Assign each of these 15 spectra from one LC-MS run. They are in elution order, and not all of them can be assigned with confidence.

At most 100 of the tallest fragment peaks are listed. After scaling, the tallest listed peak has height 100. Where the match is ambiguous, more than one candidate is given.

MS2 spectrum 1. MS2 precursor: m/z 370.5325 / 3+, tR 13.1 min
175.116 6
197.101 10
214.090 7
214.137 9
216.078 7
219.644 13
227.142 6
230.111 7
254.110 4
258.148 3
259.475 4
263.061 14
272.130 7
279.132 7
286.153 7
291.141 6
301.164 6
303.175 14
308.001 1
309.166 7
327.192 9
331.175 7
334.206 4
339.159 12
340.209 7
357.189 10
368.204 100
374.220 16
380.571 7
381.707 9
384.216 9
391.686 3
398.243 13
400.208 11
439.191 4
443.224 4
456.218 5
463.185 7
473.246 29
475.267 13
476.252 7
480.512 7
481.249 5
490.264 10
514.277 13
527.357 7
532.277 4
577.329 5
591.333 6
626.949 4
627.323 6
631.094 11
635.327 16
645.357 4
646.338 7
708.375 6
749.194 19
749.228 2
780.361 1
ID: GRPGPP(ox)GTAGAR
Confidence in the match: toss-up, 60%
Also possible: GRPGP(ox)PGTAGAR, long shot, 10%; GRP(ox)GPPGTAGAR, long shot, 5%
Peak labels (first sequence):
* 175.12 = y1
* 197.10 = b2-17
* 286.15 = y3-17
* 303.18 = y3
* 309.17 = b7-18^2
* 340.21 = a4
* 357.19 = y4-17
* 368.20 = b4
* 374.22 = y4
* 391.69 = y9-17^2
* 400.21 = y9^2
* 475.27 = y5
* 514.28 = y6-18
* 532.28 = y6
* 627.32 = y7-18
* 635.33 = b7

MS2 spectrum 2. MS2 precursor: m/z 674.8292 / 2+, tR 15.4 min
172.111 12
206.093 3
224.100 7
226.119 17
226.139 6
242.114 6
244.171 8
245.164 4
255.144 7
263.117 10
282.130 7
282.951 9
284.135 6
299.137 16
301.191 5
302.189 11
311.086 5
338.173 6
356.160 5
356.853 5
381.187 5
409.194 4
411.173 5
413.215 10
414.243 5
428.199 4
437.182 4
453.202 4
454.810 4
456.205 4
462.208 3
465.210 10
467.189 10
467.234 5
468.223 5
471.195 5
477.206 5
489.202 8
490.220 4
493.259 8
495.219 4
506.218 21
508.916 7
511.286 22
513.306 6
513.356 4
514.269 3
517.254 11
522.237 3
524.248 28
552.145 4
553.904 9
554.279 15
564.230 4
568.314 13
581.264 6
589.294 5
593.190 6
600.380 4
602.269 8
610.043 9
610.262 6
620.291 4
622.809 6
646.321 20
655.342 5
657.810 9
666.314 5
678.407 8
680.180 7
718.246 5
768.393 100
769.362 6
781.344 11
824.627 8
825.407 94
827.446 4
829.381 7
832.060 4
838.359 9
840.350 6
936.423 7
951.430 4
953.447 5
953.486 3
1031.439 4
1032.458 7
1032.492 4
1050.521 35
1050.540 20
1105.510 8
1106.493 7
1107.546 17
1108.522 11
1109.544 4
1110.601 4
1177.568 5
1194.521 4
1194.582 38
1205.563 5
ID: GPSGPQGP(ox)SGPP(ox)GPK
Confidence in the match: likely, 75%
Peak labels:
* 224.10 = b3-18
* 226.12 = int. PQ
* 242.11 = b3
* 299.14 = b4
* 301.19 = y3
* 413.22 = y9^2
* 511.29 = y5
* 517.25 = y11-17^2
* 524.25 = b6
* 554.28 = y12^2
* 568.31 = y6
* 581.26 = b7
* 646.32 = y14^2
* 655.34 = y7
* 666.31 = parent-17^2
* 768.39 = y8
* 781.34 = b9
* 825.41 = y9
* 838.36 = b10
* 953.49 = y10
* 1031.44 = b12-17
* 1032.49 = y11-18
* 1050.52 = y11
* 1105.51 = b13
* 1107.55 = y12
* 1177.57 = y13-17
* 1194.58 = y13

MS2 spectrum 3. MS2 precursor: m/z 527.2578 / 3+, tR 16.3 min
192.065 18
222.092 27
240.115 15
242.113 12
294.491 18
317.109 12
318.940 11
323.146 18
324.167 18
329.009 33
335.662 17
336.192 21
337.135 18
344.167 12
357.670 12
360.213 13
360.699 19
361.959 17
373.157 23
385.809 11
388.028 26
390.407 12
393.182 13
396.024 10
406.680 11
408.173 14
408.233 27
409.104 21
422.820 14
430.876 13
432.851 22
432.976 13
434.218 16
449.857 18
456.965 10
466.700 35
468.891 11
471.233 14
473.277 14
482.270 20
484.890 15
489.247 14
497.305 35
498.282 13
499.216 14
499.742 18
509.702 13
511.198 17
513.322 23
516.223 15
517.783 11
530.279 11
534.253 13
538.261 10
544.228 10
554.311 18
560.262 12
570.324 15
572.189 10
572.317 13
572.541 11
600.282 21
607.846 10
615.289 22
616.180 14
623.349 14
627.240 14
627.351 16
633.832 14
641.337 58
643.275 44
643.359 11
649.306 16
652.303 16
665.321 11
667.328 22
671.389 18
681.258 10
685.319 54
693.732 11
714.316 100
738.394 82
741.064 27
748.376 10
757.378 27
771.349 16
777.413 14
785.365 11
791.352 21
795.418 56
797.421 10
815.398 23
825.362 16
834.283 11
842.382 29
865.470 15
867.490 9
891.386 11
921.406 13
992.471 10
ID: GDRGEAGAAGPSGPAGPR
Confidence in the match: very likely, 85%
Calculated mass: 1578.7499 Da; Mass error: +1.1 ppm; Protein's organism: Mus musculus; Residues the ladder does not order: G1-G7, G13-R18
Peak labels:
* 242.11 = int. GPS
* 357.67 = b8^2
* 360.70 = y8-18^2
* 393.18 = b9^2
* 489.25 = y12-17^2
* 554.31 = y6
* 615.29 = a7
* 641.34 = y7
* 643.28 = b7
* 714.32 = b8
* 738.39 = y8
* 777.41 = y9-18
* 785.37 = b9
* 795.42 = y9
* 825.36 = b10-17
* 842.38 = b10
* 921.41 = b11-18

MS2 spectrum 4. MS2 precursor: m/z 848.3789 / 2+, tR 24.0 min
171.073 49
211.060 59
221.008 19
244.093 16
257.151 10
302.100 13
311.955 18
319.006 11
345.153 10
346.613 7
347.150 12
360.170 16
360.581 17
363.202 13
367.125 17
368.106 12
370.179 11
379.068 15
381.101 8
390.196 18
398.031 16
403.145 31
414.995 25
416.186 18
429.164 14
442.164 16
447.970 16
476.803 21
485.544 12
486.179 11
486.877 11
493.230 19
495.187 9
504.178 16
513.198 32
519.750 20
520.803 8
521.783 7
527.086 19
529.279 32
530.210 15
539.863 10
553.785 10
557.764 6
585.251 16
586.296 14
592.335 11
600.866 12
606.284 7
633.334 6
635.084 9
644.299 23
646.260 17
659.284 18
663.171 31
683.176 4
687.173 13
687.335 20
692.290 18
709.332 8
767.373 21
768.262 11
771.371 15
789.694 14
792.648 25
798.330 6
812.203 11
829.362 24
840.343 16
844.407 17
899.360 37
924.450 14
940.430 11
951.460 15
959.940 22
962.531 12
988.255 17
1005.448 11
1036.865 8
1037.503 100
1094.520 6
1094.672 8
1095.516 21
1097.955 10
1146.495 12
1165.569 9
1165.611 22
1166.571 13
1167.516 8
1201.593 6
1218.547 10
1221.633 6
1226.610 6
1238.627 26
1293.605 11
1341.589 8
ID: DGETGAAGPP(ox)GPSGPAGER
Confidence in the match: long shot, 20%
Also possible: DGETGAAGP(ox)PGPSGPAGER, long shot, 15%
Peak labels (first sequence):
* 302.10 = b3
* 403.15 = b4
* 442.16 = b5-18
* 513.20 = b6-18
* 529.28 = y5
* 586.30 = y6
* 940.43 = y10
* 1037.50 = y11
* 1094.52 = y12
* 1165.57 = y13
* 1166.57 = y13 isotope
* 1293.61 = y15

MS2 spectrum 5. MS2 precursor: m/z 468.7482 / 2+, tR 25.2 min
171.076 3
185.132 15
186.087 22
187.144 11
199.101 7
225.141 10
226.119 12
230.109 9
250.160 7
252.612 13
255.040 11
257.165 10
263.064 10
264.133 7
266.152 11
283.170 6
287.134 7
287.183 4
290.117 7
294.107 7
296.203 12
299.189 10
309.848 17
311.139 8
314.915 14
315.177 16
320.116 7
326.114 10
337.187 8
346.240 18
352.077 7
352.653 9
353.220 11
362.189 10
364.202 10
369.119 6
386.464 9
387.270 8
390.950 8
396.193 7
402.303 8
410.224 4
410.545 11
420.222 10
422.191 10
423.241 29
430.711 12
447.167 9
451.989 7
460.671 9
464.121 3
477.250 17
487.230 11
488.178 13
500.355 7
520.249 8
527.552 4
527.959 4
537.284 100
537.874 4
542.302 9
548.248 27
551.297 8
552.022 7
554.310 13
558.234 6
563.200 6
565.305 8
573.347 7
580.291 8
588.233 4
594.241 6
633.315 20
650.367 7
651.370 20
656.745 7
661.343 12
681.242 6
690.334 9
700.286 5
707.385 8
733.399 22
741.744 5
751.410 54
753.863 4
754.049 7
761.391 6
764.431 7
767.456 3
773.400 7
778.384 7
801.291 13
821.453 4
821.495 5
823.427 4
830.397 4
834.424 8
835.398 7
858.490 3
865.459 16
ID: ANTINTFR
Confidence in the match: near certain, 98%
Calculated mass: 935.4825 Da; Mass error: -0.7 ppm; Protein's organism: Mus musculus; Residues the ladder does not order: T6-R8
Peak labels:
* 186.09 = b2
* 287.13 = b3
* 423.24 = y3
* 520.25 = y4-17
* 537.28 = y4
* 650.37 = y5
* 733.40 = y6-18
* 751.41 = y6
* 865.46 = y7

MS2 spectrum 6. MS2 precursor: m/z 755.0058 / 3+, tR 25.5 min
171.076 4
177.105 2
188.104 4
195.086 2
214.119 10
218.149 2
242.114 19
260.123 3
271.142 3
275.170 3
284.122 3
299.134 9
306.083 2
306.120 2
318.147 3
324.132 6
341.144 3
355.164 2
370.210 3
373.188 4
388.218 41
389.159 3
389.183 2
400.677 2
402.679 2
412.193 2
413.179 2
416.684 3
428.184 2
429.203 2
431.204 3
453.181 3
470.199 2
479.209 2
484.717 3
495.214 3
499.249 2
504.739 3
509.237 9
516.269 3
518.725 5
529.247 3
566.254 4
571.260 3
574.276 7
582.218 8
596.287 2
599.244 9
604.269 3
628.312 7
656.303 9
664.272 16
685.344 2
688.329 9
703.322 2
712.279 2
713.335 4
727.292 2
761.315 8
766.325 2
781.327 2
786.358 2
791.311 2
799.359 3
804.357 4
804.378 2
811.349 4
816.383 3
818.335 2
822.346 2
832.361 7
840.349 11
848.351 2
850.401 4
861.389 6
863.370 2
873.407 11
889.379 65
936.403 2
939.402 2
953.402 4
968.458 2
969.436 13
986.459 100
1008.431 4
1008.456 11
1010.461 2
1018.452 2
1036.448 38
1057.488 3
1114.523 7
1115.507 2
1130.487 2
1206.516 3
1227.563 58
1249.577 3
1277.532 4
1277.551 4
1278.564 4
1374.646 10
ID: GEHGP(ox)P(ox)GPAGFP(ox)GAP(ox)GQNGEP(ox)GAK
Confidence in the match: likely, 70%
Peak labels:
* 171.08 = int. GP(ox)
* 195.09 = int. HG
* 218.15 = y2
* 242.11 = int. P(ox)GA
* 275.17 = y3
* 284.12 = int. GP(ox)P(ox)
* 299.13 = int. P(ox)GQ
* 306.12 = b3-18
* 318.15 = int. GFP(ox)
* 324.13 = b3
* 341.14 = int. GP(ox)P(ox)G
* 370.21 = y4-18
* 373.19 = int. PAGF
* 388.22 = y4
* 389.18 = int. AGFP(ox)
* 413.18 = int. P(ox)GQN
* 416.68 = b9^2
* 470.20 = int. P(ox)GQNG
* 484.72 = y10-18^2
* 499.25 = y5-18
* 509.24 = int. P(ox)P(ox)GPAG
* 518.73 = b11^2
* 529.25 = y11^2
* 566.25 = b12-18^2
* 574.28 = y6
* 599.24 = int. P(ox)GQNGE
* 664.27 = b7
* 688.33 = y7
* 761.32 = b8
* 799.36 = y8-17
* 804.36 = a9
* 816.38 = y8
* 832.36 = b9
* 861.39 = a10
* 873.41 = y9
* 889.38 = b10
* 968.46 = y10-18
* 969.44 = y10-17
* 986.46 = y10
* 1008.46 = a11
* 1018.45 = b11-18
* 1036.45 = b11
* 1057.49 = y11
* 1114.52 = y12
* 1206.52 = b13
* 1227.56 = y13
* 1277.55 = b14
* 1278.56 = b14 isotope
* 1374.65 = y14

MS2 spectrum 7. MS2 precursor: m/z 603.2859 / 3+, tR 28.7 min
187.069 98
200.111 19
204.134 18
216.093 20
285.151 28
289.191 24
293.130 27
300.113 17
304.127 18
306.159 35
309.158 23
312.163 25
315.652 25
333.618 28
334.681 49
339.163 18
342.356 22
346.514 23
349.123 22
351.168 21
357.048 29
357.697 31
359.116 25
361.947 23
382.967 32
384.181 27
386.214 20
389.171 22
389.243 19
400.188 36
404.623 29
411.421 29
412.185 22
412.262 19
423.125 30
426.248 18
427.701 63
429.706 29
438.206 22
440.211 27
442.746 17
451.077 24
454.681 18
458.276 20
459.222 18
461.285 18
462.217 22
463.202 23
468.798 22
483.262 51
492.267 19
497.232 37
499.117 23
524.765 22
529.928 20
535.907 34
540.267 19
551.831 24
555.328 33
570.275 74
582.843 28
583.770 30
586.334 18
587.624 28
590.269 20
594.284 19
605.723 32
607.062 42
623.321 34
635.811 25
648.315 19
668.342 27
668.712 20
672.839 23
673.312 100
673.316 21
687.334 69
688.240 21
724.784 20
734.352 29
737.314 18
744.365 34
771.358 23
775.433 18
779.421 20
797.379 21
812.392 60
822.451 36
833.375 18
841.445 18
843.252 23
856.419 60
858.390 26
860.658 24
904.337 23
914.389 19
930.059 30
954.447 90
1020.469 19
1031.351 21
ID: GEPGATGVQGPP(ox)GPAGEEGK
Confidence in the match: likely, 70%
Peak labels:
* 187.07 = b2
* 204.13 = y2
* 412.19 = b5
* 462.22 = y4
* 497.23 = y11-18^2
* 570.28 = y12^2
* 590.27 = y6
* 648.32 = y14^2
* 687.33 = y7
* 734.35 = y16^2
* 744.37 = y8
* 797.38 = b9
* 954.45 = y10

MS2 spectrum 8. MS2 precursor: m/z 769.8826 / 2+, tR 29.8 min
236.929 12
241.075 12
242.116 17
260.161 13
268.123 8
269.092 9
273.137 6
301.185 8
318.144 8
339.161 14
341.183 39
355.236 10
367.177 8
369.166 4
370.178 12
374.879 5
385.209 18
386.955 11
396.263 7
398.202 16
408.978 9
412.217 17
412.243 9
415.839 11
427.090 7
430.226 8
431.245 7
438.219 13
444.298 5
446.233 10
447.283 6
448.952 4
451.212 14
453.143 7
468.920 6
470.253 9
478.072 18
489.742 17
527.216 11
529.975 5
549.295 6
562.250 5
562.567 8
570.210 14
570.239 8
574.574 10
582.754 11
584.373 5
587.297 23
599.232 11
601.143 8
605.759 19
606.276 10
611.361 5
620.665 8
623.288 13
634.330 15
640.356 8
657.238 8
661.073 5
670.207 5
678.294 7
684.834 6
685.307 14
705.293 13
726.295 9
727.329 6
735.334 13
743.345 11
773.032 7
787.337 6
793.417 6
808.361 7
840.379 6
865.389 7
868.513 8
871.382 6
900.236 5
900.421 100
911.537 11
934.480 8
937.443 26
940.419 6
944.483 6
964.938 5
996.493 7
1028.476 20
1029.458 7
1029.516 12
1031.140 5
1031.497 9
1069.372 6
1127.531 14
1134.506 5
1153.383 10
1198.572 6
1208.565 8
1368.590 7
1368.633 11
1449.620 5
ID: GIP(ox)GAVGAP(ox)GPAGASGDR
Confidence in the match: long shot, 35%
Also possible: GIP(ox)GAVGAPGP(ox)AGASGDR, long shot, 5%
Peak labels (first sequence):
* 341.18 = b4
* 398.20 = int. P(ox)GAVG
* 412.22 = b5
* 562.25 = y6
* 684.83 = y16^2
* 900.42 = y10
* 1028.48 = y12
* 1127.53 = y13
* 1198.57 = y14
* 1368.63 = y16

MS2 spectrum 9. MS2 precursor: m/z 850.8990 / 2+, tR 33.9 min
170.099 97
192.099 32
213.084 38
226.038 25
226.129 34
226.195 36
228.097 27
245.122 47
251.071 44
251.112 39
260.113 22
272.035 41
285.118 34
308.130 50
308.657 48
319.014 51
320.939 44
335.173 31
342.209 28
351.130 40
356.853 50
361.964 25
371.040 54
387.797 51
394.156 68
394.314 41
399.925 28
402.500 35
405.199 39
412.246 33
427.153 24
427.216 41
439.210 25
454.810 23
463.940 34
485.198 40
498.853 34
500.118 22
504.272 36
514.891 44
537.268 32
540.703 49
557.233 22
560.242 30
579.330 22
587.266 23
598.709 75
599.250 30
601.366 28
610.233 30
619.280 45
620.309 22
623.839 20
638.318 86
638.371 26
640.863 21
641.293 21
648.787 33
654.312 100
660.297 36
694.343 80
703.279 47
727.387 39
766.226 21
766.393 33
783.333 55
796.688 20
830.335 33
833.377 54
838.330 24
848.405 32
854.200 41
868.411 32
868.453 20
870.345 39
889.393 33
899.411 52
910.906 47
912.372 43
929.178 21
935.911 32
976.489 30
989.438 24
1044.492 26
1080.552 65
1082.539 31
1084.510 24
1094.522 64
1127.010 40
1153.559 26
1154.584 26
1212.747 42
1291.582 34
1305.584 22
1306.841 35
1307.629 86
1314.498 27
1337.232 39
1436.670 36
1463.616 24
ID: YTEPGASQTQTGASFR
Confidence in the match: toss-up, 45%
Peak labels:
* 394.16 = b3
* 537.27 = y5
* 619.28 = b6
* 620.31 = y6-18
* 638.32 = y6
* 654.31 = y13^2
* 766.39 = y7
* 1082.54 = y10
* 1153.56 = y11
* 1307.63 = y13
* 1436.67 = y14

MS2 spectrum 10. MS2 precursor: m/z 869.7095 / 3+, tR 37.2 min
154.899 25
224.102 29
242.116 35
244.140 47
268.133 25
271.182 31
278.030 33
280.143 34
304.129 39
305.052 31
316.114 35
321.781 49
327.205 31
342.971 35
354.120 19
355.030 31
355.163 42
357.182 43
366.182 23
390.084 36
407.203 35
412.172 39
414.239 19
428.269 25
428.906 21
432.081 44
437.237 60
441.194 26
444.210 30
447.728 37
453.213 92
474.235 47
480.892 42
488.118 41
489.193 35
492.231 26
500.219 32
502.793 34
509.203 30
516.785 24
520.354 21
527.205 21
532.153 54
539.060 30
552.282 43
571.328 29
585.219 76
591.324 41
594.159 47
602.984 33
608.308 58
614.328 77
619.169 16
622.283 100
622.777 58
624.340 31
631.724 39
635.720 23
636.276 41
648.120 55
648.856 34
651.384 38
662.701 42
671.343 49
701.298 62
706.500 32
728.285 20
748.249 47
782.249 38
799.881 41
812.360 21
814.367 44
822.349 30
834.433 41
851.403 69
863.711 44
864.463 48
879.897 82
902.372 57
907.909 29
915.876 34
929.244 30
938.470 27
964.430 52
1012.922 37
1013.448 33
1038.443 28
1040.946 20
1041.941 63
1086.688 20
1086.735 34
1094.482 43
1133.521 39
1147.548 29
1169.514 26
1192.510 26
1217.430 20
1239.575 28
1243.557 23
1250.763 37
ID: no reliable match

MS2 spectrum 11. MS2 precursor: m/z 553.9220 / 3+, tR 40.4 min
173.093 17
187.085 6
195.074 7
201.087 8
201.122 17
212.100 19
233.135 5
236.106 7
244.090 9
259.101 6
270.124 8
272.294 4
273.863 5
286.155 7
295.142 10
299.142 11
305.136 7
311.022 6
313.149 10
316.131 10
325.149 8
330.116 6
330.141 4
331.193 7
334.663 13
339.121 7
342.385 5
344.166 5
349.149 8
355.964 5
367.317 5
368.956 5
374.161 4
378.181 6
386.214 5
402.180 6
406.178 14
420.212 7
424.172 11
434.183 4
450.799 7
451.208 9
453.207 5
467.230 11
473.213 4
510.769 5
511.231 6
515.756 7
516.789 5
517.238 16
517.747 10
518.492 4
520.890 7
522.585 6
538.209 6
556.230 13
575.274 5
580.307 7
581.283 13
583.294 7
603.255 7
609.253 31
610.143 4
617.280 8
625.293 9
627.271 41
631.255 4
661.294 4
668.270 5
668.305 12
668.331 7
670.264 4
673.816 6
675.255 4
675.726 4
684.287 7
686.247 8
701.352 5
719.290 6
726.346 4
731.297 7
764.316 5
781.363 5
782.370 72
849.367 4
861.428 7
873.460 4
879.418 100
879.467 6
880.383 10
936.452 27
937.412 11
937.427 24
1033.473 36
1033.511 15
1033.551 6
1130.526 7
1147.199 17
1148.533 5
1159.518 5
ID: AENPTNPGPGGSGYWR
Confidence in the match: likely, 80%
Peak labels:
* 173.09 = a2
* 201.09 = b2
* 259.10 = int. GGSG
* 295.14 = int. NPT-18
* 313.15 = int. NPT
* 334.66 = y5^2
* 344.17 = y2-17
* 453.21 = int. PGPGGS
* 517.24 = y10^2
* 581.28 = y4
* 609.25 = b6-18
* 627.27 = b6
* 668.31 = y5
* 764.32 = b8-17
* 782.37 = y7
* 879.42 = y8
* 1033.47 = y10

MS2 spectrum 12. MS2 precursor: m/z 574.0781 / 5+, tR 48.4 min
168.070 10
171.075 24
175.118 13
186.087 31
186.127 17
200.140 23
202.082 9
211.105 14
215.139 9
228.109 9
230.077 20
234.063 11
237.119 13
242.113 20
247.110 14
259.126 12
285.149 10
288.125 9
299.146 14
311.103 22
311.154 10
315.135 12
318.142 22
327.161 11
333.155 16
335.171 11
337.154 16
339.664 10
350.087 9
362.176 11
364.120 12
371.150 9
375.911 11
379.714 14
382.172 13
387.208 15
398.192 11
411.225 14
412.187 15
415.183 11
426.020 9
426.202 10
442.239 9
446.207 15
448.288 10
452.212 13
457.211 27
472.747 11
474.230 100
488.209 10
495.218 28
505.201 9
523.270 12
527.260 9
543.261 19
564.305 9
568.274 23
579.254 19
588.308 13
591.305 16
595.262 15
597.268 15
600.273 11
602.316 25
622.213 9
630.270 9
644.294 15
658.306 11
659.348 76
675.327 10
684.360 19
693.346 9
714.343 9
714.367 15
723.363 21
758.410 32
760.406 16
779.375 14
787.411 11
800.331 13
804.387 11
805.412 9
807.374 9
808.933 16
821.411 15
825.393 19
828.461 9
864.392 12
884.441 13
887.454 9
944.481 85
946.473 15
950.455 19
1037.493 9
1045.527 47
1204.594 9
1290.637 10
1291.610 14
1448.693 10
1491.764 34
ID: GEQGPAGPP(ox)GFQGLP(ox)GPSGTTGEVGKP(ox)GER
Confidence in the match: long shot, 35%
Peak labels:
* 175.12 = y1
* 242.11 = int. GPS
* 315.14 = b3
* 333.16 = int. GFQ
* 379.71 = y7^2
* 412.19 = int. EQGP
* 446.21 = int. P(ox)GFQ
* 457.21 = y4-17
* 472.75 = y9^2
* 474.23 = y4
* 523.27 = y10^2
* 543.26 = int. PP(ox)GFQ
* 579.25 = b7-18
* 597.27 = b7
* 602.32 = y5
* 659.35 = y6
* 714.34 = y15-17^2
* 758.41 = y7
* 779.38 = y16^2
* 807.37 = b9
* 864.39 = b10
* 887.45 = y8
* 944.48 = y9
* 1045.53 = y10
* 1290.64 = y13
* 1291.61 = b14-18

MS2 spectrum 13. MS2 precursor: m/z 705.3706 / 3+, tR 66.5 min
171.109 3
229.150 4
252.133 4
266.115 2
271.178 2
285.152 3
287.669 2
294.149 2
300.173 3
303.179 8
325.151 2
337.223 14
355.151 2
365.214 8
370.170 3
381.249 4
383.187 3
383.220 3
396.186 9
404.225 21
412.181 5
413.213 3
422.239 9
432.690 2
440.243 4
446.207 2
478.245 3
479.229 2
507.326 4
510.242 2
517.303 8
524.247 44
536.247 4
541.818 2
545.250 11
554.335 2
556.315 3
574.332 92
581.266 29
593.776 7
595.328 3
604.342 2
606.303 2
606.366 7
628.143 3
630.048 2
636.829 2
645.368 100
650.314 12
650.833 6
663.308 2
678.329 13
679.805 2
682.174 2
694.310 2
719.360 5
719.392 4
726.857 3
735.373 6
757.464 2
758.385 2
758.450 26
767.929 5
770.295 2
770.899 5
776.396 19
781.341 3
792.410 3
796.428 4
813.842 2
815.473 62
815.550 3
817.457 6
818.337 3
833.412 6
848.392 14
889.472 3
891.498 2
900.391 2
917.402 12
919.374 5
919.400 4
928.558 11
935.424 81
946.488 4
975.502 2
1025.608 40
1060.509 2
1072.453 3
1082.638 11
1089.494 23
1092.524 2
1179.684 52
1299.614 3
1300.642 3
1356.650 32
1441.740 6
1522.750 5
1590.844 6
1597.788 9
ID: GPP(ox)GAQGPP(ox)GSPGPLGIAGLTGAR
Confidence in the match: toss-up, 60%
Also possible: GPP(ox)GAQGP(ox)PGSPGPLGIAGLTGAR, long shot, 10%
Peak labels (first sequence):
* 252.13 = int. PGP
* 287.67 = y6^2
* 303.18 = y3
* 325.15 = b4
* 370.17 = int. P(ox)GAQ
* 381.25 = int. PLGI
* 396.19 = b5
* 404.23 = y4
* 412.18 = int. P(ox)GSPG
* 422.24 = int. PGPLG
* 517.30 = y5
* 524.25 = b6
* 541.82 = y12^2
* 556.32 = y6-18
* 574.33 = y6
* 581.27 = b7
* 645.37 = y7
* 678.33 = b8
* 758.45 = y8
* 815.47 = y9
* 848.39 = b10
* 917.40 = b11-18
* 928.56 = y10
* 935.42 = b11
* 1025.61 = y11
* 1072.45 = b13-17
* 1082.64 = y12
* 1089.49 = b13
* 1179.68 = y13
* 1299.61 = b15
* 1356.65 = b16
* 1522.75 = b18-18
* 1590.84 = y18
* 1597.79 = b19

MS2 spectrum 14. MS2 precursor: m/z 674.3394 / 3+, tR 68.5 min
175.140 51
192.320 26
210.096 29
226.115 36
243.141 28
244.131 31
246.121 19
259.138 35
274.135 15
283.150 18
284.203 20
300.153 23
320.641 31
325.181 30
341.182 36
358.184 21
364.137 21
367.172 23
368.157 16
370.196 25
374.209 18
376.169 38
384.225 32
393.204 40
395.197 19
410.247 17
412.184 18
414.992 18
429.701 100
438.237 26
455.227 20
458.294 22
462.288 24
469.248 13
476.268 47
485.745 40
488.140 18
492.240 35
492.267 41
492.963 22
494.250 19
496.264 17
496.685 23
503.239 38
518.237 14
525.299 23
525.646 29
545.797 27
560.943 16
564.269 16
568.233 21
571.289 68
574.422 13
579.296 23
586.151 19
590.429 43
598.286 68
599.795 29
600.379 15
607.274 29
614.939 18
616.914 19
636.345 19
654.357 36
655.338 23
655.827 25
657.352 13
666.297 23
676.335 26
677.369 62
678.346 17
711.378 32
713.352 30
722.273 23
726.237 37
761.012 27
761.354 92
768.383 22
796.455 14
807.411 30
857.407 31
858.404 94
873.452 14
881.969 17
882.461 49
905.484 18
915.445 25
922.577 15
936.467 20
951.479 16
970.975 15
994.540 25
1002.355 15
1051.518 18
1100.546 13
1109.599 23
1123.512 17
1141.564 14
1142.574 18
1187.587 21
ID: GLP(ox)GALGEIGPQGPP(ox)GDPGFR
Confidence in the match: long shot, 35%
Peak labels:
* 341.18 = b4
* 429.70 = y8^2
* 476.27 = y4
* 525.30 = b6
* 655.83 = y13^2
* 711.38 = b8
* 761.35 = y7
* 858.40 = y8
* 915.45 = y9
* 1123.51 = y11-17

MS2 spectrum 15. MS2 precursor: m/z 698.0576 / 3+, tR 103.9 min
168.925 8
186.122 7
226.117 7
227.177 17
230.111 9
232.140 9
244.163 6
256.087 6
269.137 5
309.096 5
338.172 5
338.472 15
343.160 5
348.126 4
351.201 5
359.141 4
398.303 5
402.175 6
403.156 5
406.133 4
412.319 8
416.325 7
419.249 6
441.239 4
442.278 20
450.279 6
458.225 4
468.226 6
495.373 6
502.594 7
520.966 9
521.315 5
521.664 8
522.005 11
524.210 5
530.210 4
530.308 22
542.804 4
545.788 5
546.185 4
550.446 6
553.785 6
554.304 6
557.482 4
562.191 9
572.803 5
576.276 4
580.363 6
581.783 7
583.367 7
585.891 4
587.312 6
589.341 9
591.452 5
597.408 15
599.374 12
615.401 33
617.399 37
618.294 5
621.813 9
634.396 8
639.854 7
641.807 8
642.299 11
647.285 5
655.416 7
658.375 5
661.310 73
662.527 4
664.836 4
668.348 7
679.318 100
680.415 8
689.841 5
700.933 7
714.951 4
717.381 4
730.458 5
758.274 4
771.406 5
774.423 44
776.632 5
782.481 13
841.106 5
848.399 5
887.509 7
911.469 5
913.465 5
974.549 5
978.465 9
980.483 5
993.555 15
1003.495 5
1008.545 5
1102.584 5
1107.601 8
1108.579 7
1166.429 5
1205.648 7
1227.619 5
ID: ILFLFDGSVNVLGQFPAVR
Confidence in the match: likely, 80%
Peak labels:
* 227.18 = b2
* 442.28 = y4
* 589.34 = y5
* 634.40 = b5
* 774.42 = y7
* 887.51 = y8
* 974.55 = b9-18
* 1205.65 = b11

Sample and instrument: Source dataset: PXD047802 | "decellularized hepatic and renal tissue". Organism: Mus musculus. The study characterizes the extracellular matrix proteome (matrisome) of mouse liver and kidney scaffolds produced by whole-organ perfusion decellularization. Decellularized liver and kidney scaffolds were analyzed by label-free shotgun proteomics to compare tissue-specific matrisome composition. Enzyme used for proteolysis: trypsin. MS instrument: impact II.